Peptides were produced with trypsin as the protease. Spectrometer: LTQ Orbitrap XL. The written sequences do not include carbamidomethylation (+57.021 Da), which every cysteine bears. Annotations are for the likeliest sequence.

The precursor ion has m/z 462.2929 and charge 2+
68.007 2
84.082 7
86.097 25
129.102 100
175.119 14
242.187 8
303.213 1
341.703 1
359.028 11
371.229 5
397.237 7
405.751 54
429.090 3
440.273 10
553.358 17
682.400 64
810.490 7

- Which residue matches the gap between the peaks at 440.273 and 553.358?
  The residue matching the gap of 113.085 is leucine or isoleucine (L/I), residue mass 113.084.

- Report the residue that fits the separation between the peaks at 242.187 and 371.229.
  Observed difference: 129.042. Matching residue: glutamate (E). Residue mass: 129.043.

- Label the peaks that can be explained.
  175.119  y1 +R
303.213  y2 +K
440.273  y3 +H
553.358  y4 +I
682.400  y5 +E
341.703  y5++
810.490  y6 +K
405.751  y6++
242.187  b2 +IK
371.229  b3 +E
397.237  y6-NH3++
84.082  immonium K-NH3
86.097  immonium L/I

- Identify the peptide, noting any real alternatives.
  IKEIHKR (98%)

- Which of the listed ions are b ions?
  b2 and b3.

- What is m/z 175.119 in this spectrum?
  The peak at m/z 175.119 is the ion y1, which here means the last residue (R), charge 1+.

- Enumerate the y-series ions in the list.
  y1, y2, y3, y4, y5 and y6.

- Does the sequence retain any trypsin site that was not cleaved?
  2, located after K2 and K6.